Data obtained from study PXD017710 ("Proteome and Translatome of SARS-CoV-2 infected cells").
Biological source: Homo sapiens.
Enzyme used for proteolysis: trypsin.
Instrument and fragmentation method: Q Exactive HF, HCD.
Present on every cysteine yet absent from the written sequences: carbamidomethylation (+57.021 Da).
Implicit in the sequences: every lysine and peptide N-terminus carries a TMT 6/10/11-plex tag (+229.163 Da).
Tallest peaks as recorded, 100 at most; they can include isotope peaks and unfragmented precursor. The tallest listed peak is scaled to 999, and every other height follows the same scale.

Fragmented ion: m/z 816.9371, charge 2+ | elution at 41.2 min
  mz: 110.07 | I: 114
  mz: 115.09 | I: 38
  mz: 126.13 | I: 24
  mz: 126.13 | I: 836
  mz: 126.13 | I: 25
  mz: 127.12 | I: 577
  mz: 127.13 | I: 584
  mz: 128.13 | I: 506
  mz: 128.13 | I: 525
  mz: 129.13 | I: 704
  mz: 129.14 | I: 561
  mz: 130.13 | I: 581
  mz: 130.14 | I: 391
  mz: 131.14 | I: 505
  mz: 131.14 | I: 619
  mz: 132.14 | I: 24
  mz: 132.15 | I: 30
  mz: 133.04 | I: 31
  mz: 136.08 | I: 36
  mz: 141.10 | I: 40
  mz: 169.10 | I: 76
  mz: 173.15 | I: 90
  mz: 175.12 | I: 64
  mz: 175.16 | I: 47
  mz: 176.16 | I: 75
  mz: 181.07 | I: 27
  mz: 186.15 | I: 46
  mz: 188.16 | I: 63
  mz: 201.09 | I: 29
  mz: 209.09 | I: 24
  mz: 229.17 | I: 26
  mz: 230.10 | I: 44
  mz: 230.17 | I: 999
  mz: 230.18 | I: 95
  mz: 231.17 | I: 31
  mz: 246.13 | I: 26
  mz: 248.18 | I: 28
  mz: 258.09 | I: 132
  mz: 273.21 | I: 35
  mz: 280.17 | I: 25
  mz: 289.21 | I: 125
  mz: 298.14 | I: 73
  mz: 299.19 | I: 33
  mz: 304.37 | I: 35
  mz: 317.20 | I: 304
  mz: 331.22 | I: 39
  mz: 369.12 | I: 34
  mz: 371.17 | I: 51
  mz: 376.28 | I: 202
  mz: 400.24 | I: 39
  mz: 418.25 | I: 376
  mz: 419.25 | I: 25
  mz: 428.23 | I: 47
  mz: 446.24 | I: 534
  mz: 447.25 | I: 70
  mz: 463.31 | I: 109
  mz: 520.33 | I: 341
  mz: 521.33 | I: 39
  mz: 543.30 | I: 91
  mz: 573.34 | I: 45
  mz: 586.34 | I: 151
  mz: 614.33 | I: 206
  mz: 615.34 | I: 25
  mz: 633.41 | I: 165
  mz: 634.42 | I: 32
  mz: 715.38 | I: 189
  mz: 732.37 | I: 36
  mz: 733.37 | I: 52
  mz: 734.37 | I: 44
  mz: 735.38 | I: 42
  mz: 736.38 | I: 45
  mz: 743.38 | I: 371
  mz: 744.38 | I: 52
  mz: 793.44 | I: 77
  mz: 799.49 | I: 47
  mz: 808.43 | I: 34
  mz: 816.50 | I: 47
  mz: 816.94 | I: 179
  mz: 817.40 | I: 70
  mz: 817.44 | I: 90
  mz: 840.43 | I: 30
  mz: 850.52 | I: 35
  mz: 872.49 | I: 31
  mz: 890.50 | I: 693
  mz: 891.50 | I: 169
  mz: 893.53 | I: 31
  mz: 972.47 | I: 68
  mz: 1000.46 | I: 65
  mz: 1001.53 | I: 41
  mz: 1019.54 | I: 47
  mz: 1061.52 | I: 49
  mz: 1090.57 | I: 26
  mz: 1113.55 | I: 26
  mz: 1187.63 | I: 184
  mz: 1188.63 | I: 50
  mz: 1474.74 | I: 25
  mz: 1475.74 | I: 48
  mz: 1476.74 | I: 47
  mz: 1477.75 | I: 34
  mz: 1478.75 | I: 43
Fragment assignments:
  126.13 reporter ion
  126.13 reporter ion
  126.13 reporter ion
  127.12 reporter ion
  127.13 reporter ion
  128.13 reporter ion
  128.13 reporter ion
  129.13 reporter ion
  129.14 reporter ion
  130.13 reporter ion
  130.14 reporter ion
  131.14 reporter ion
  131.14 reporter ion
  132.14 reporter ion iso1
  132.15 reporter ion iso1
  133.04 immonium C(cam)
  141.10 int PA-CO
  169.10 int PA
  201.09 int AE
  230.10 int PC-CO
  230.17 intact tag
  231.17 intact tag iso1
  258.09 int PC
  289.21 a1
  298.14 int EPA
  317.20 b1
  371.17 int PCI
  376.28 y1
  418.25 a2
  419.25 a2 iso1
  428.23 b2-H2O
  446.24 b2
  447.25 b2 iso1
  463.31 y2
  520.33 y3
  521.33 y3 iso1
  543.30 b3
  586.34 a4
  614.33 b4
  615.34 b4 iso1
  633.41 y4
  634.42 y4 iso1
  715.38 a5
  743.38 b5
  744.38 b5 iso1
  793.44 y5
  808.43 prec-NH3 2+
  816.94 prec 2+
  817.44 prec 2+ iso1
  840.43 b6
  872.49 y6-H2O
  890.50 y6
  891.50 y6 iso1
  972.47 a7
  1000.46 b7
  1001.53 y7-H2O
  1019.54 y7
  1090.57 y8
  1113.55 b8
  1187.63 y9
  1188.63 y9 iso1
Suggested sequence: SEPAEPCIGSK (0.99)
Elemental formula: C64[13C]8H119N15[15N]2O23S; Theoretical neutral mass: 1631.8595 Da; Backbone bonds with an ion: 10 of 10; Protein: Nuclear receptor-binding factor 2 (NRBF2, Q96F24); Protein's organism: Homo sapiens; Neutral mass: 1631.860 Da